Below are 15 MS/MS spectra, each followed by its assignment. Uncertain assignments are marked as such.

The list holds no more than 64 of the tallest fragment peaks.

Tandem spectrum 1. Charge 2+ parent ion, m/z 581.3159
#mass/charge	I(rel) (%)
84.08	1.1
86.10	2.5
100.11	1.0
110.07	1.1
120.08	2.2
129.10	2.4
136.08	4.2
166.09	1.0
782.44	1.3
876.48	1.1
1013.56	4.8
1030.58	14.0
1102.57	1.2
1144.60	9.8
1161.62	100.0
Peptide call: REMLIRVNM
Confidence: 60%
Alternatives: n/a
Peaks accounted for:
86.10	imm(L/I)
782.44	b6-NH3
876.48	y7
1161.62	parent

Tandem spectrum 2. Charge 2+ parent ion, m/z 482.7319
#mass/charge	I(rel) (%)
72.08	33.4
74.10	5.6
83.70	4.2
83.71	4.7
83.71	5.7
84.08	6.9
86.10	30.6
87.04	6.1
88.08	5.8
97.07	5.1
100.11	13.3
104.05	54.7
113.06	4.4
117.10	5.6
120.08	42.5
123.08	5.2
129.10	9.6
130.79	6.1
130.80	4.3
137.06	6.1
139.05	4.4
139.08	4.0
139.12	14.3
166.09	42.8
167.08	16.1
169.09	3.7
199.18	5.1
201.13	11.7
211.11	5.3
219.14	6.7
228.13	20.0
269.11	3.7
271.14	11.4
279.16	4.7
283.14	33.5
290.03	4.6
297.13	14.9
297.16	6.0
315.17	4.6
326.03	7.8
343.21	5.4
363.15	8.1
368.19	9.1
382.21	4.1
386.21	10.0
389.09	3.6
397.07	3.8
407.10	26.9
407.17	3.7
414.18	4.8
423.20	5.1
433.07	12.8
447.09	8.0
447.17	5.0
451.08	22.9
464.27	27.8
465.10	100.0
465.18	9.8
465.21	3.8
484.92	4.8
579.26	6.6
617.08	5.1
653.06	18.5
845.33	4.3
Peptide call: VQSAPGQMF
Confidence: 99%
Alternatives: n/a
Peaks accounted for:
72.08	imm(V)
104.05	imm(M)
120.08	imm(F)
166.09	y1
211.11	b2-NH3
228.13	b2
283.14	internal PGQ
297.13	y2
297.16	b3-H2O
315.17	b3
368.19	b4-H2O
386.21	b4
407.17	y3-H2O
414.18	internal PGQM
465.18	y4-NH3
579.26	y5

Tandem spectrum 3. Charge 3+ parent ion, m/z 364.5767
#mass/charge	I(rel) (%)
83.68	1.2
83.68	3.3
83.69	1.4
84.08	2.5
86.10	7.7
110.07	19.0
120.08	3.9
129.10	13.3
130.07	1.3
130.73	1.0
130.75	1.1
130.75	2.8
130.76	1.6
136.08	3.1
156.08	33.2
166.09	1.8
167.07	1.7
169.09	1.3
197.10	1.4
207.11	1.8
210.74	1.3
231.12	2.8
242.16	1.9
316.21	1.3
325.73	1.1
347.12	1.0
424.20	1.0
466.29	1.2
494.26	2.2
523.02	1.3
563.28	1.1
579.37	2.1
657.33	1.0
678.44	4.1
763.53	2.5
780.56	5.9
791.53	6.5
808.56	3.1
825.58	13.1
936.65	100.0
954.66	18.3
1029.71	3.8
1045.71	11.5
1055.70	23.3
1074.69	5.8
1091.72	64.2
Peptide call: GRLRLVLKH
Confidence: 90%
Alternatives: n/a
Peaks accounted for:
84.08	imm(K-NH3)
86.10	imm(L/I)
110.07	imm(H)
156.08	y1
197.10	b2-NH3
242.16	b4²⁺
466.29	b4-NH3
579.37	b5-NH3
678.44	b6-NH3
780.56	a7
791.53	b7-NH3
808.56	b7
936.65	b8
1091.72	parent

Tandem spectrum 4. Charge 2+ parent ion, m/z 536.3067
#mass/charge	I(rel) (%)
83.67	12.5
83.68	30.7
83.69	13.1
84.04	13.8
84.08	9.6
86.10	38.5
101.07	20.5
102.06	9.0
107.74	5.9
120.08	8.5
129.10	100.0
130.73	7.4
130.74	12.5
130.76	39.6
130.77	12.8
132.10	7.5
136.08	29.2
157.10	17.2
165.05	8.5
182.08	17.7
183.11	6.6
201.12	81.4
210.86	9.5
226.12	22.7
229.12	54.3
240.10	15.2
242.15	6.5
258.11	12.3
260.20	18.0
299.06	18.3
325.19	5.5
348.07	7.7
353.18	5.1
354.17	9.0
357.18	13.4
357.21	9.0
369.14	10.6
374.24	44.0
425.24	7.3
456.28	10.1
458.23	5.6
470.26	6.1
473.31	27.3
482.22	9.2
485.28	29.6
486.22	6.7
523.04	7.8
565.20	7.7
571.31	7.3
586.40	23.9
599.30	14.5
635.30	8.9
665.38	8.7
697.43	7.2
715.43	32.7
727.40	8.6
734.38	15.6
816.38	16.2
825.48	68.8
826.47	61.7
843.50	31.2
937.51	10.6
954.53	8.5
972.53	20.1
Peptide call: VEQELVNKL
Confidence: 99%
Alternatives: n/a
Peaks accounted for:
84.04	imm(E-H2O)
84.08	imm(K-NH3)
86.10	imm(L/I)
101.07	imm(Q)
102.06	imm(E)
132.10	y1
201.12	a2
229.12	b2
240.10	internal EQ-H2O
258.11	internal EQ
260.20	y2
357.18	b3
357.21	y3-NH3
374.24	y3
456.28	y4-NH3
458.23	a4
470.26	internal QELV
473.31	y4
486.22	b4
571.31	a5
586.40	y5
599.30	b5
697.43	y6-H2O
715.43	y6
825.48	y7-H2O
826.47	y7-NH3
843.50	y7
954.53	y8-H2O
972.53	y8

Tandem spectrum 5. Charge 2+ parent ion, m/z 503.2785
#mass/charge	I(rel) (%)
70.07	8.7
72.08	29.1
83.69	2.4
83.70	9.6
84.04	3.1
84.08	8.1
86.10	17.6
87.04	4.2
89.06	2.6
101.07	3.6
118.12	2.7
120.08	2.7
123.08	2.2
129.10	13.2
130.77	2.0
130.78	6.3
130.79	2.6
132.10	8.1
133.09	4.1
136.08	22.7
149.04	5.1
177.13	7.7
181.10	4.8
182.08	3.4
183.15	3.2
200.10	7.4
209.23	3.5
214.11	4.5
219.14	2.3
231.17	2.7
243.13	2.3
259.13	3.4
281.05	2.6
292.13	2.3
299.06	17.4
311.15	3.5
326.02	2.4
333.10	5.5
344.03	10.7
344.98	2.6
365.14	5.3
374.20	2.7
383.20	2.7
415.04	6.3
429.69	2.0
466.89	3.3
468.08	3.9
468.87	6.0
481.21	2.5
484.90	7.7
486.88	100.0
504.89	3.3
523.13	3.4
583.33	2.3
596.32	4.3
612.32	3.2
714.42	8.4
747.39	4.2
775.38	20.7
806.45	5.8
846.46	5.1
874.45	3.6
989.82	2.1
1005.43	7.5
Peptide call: YQGRAQAVL
Confidence: 65%
Alternatives: n/a
Peaks accounted for:
72.08	imm(V)
84.04	imm(Q-NH3)
86.10	imm(L/I)
101.07	imm(Q)
132.10	y1
136.08	imm(Y)
231.17	y2
292.13	b2
714.42	y7
747.39	a7
775.38	b7
846.46	a8
874.45	b8

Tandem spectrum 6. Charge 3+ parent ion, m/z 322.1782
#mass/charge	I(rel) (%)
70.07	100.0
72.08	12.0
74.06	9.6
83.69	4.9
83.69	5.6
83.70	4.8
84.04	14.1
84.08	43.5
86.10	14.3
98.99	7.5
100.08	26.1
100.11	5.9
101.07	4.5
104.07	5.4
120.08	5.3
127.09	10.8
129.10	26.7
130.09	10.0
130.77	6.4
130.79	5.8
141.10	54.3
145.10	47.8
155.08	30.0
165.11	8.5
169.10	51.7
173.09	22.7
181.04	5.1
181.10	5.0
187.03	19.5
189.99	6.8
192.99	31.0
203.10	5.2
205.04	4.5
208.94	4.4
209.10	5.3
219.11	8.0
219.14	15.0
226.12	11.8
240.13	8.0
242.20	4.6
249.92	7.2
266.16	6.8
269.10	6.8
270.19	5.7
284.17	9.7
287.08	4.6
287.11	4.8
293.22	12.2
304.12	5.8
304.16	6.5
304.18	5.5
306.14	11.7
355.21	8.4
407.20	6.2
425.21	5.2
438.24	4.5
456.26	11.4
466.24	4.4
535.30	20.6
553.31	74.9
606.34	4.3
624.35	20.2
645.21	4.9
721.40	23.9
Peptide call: ATAPAPTAHK
Confidence: 99%
Alternatives: n/a
Peaks accounted for:
70.07	imm(P)
74.06	y1²⁺
84.08	imm(K-NH3)
129.10	y1-H2O
130.09	y1-NH3
141.10	internal AP-CO
145.10	a2
155.08	b2-H2O
169.10	internal AP
173.09	b2
209.10	internal AH
226.12	b3-H2O
240.13	internal APA
266.16	y2-H2O
284.17	y2
355.21	y3
407.20	internal PTAH
438.24	y4-H2O
456.26	y4
535.30	y5-H2O
553.31	y5
606.34	y6-H2O
624.35	y6
721.40	y7

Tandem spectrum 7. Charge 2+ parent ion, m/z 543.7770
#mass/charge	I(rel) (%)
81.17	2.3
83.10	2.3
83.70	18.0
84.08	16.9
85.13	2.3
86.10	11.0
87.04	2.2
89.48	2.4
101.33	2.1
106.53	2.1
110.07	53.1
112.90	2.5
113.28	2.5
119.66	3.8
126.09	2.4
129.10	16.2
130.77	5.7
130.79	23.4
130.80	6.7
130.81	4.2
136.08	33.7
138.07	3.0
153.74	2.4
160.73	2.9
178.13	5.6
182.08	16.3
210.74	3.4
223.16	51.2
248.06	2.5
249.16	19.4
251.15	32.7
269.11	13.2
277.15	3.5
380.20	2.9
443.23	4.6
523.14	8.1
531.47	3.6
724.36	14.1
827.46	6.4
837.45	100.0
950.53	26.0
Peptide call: KYAQLDVSY
Confidence: 90%
Alternatives: n/a
Peaks accounted for:
84.08	imm(K-NH3)
86.10	imm(L/I)
136.08	imm(Y)
182.08	y1
269.11	y2
724.36	y6

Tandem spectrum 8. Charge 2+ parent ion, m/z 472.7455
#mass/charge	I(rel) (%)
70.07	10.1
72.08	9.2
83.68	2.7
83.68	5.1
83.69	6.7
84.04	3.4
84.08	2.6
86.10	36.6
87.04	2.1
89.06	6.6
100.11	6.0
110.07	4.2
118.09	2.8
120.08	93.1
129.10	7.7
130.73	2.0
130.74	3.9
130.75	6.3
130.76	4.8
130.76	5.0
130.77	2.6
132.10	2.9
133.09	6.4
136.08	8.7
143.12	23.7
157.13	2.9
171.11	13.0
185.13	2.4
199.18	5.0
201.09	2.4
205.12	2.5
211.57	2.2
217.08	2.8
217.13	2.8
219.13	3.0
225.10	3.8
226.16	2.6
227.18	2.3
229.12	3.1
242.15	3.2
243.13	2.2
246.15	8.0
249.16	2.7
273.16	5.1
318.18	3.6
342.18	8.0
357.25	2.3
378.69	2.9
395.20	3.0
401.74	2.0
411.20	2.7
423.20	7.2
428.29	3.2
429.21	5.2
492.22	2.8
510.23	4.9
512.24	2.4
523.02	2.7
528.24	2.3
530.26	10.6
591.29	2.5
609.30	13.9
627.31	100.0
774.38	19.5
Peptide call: GLFPTSHSV
Confidence: 99%
Alternatives: n/a
Peaks accounted for:
70.07	imm(P)
72.08	imm(V)
86.10	imm(L/I)
110.07	imm(H)
118.09	y1
120.08	imm(F)
143.12	a2
171.11	b2
205.12	y2
225.10	internal SH
318.18	b3
342.18	y3
378.69	y7-H2O²⁺
411.20	y4-H2O
423.20	internal PTSH
429.21	y4
510.23	internal PTSHS
512.24	y5-H2O
530.26	y5
609.30	y6-H2O
627.31	y6
774.38	y7

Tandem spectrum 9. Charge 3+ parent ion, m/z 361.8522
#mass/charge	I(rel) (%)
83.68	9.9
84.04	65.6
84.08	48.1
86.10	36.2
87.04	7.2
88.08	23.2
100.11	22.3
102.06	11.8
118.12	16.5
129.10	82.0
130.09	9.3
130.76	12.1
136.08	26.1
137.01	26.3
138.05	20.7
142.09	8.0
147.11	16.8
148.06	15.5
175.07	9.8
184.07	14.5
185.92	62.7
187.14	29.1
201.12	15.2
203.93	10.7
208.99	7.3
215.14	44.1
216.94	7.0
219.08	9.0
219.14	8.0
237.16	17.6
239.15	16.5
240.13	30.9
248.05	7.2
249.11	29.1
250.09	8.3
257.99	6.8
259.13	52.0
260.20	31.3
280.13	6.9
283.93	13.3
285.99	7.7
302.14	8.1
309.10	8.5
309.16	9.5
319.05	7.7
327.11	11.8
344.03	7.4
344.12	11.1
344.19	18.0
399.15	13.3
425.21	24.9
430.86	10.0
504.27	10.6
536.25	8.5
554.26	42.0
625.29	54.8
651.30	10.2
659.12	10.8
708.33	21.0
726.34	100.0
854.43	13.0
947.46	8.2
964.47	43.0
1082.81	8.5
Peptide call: TQKTAERSY
Confidence: 99%
Alternatives: n/a
Peaks accounted for:
84.04	imm(E-H2O)
84.08	imm(K-NH3)
102.06	imm(E)
136.08	imm(Y)
425.21	y3
536.25	y4-H2O
554.26	y4
625.29	y5
708.33	y6-H2O
726.34	y6
854.43	y7

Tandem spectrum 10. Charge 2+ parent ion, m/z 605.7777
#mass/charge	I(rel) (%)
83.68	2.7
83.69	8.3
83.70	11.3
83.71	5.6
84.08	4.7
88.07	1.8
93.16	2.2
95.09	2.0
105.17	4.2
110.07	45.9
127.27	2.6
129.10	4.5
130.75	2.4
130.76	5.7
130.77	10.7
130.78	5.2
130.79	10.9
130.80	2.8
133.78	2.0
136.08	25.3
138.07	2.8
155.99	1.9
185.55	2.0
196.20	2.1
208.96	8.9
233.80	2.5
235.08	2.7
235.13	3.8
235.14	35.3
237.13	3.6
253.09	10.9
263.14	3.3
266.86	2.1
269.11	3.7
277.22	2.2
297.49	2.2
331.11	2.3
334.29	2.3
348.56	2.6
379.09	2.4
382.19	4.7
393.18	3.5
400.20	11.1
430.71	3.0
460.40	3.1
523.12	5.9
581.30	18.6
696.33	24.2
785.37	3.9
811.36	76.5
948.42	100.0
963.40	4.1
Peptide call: YVHDDGRVSY
Confidence: 99%
Alternatives: n/a
Peaks accounted for:
110.07	imm(H)
136.08	imm(Y)
235.14	a2
237.13	internal VH
253.09	internal HD
263.14	b2
269.11	y2
382.19	b3-H2O
400.20	b3
581.30	y5
696.33	y6
811.36	y7
948.42	y8

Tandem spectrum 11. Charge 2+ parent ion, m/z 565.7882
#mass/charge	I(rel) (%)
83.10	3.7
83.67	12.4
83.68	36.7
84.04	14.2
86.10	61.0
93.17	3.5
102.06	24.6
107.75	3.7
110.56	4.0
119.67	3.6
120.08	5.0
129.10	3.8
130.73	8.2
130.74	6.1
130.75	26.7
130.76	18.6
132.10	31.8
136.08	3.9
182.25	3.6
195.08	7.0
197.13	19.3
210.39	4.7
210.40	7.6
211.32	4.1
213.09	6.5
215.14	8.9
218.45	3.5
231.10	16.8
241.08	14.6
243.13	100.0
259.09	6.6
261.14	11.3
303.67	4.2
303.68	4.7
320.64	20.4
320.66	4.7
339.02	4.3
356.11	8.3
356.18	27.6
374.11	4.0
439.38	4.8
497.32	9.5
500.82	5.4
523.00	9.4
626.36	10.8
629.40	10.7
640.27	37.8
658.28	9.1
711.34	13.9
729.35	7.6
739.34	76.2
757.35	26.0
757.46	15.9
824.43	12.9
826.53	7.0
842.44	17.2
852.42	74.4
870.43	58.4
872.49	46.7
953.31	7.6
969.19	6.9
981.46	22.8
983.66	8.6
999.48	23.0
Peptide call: EEDQRVIEL
Confidence: 99%
Alternatives: n/a
Peaks accounted for:
84.04	imm(E-H2O)
86.10	imm(L/I)
102.06	a1
132.10	y1
231.10	a2
241.08	b2-H2O
243.13	y2-H2O
259.09	b2
261.14	y2
320.64	b5-H2O²⁺
356.11	b3-H2O
497.32	internal QRVI
629.40	y5
640.27	b5-H2O
658.28	b5
729.35	a6
739.34	b6-H2O
757.35	b6
757.46	y6
842.44	a7
852.42	b7-H2O
870.43	b7
872.49	y7
981.46	b8-H2O
999.48	b8

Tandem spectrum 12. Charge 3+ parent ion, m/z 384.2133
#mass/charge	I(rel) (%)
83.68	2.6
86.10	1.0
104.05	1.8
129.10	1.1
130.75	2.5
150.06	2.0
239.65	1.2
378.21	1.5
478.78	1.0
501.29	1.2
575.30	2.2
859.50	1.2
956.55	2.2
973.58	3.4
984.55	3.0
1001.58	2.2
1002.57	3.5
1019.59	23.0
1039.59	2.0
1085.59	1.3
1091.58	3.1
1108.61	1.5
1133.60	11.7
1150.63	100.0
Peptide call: RRFDRKAAM
Confidence: 90%
Alternatives: n/a
Peaks accounted for:
104.05	imm(M)
150.06	y1
378.21	parent-H2O³⁺
501.29	b8²⁺
575.30	b4
859.50	b6
973.58	a8
984.55	b8-NH3
1001.58	b8
1150.63	parent

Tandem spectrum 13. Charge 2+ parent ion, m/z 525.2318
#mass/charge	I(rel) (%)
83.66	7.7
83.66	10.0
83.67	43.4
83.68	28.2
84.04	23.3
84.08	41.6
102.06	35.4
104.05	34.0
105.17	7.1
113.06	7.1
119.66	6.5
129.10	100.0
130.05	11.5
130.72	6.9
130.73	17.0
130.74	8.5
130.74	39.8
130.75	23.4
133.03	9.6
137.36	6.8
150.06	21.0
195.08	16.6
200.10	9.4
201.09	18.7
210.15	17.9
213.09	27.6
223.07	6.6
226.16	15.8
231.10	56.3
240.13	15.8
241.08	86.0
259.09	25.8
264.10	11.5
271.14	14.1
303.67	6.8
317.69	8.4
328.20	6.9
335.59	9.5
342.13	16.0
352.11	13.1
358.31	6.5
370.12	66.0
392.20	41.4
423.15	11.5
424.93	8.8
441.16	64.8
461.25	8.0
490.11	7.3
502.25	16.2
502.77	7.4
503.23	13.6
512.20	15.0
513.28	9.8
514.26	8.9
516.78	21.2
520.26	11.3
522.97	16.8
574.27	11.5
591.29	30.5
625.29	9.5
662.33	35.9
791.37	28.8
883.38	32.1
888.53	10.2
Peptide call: EEEAAQKNM
Confidence: 99%
Alternatives: n/a
Peaks accounted for:
84.04	imm(E-H2O)
84.08	imm(K-NH3)
102.06	a1
104.05	imm(M)
150.06	y1
200.10	internal AQ
201.09	internal EA
231.10	a2
241.08	b2-H2O
259.09	b2
264.10	y2
271.14	internal AAQ
328.20	internal AQK
370.12	b3-H2O
392.20	y3
441.16	b4-H2O
502.25	y4-H2O
503.23	y4-NH3
512.20	b5-H2O
520.26	y4
574.27	y5-NH3
591.29	y5
662.33	y6
791.37	y7
883.38	b8-NH3

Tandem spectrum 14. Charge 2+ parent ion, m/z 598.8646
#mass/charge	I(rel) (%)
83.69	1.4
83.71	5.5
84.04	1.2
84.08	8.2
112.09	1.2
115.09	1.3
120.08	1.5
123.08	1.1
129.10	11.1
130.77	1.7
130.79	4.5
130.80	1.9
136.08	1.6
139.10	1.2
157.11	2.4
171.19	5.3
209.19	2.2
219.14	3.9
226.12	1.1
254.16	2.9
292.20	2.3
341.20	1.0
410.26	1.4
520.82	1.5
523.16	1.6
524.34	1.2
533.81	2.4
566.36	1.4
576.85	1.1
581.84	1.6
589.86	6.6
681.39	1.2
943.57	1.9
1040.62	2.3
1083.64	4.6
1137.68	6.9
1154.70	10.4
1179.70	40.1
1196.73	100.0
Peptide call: RPRRDIGTIL
Confidence: 90%
Alternatives: n/a
Peaks accounted for:
112.09	imm(R-NH3)
254.16	b2
341.20	b5²⁺
410.26	b3
520.82	y9²⁺
566.36	b4
589.86	parent-H2O²⁺
681.39	b5
943.57	y8
1040.62	y9
1196.73	parent

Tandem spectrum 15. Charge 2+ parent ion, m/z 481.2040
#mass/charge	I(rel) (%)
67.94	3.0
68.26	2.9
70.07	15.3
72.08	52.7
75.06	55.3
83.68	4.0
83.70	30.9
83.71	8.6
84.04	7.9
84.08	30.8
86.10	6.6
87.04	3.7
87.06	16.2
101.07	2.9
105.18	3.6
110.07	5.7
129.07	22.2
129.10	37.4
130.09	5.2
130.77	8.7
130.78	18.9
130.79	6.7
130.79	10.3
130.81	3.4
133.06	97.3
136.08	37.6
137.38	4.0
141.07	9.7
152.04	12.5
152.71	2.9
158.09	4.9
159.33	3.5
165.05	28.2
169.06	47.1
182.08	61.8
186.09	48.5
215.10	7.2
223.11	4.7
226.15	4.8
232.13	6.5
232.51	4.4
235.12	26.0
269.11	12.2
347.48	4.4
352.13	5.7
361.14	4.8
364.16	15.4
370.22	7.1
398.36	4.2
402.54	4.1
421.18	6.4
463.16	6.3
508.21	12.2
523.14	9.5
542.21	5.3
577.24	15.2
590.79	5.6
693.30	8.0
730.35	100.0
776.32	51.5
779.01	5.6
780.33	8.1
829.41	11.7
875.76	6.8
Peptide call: GQPHEGSSY
Confidence: 98%
Alternatives: n/a
Peaks accounted for:
70.07	imm(P)
84.04	imm(E-H2O)
101.07	imm(Q)
110.07	imm(H)
136.08	imm(Y)
158.09	a2
169.06	b2-NH3
182.08	y1
186.09	b2
269.11	y2
361.14	internal EGSS
364.16	internal PHE
421.18	internal PHEG
508.21	internal PHEGS
542.21	y5
693.30	b7
776.32	y7
780.33	b8

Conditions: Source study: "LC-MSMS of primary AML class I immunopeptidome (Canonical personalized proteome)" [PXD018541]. Source organism: Homo sapiens. The peptides were measured without protease digestion. What were the spectra measured on? Q Exactive HF.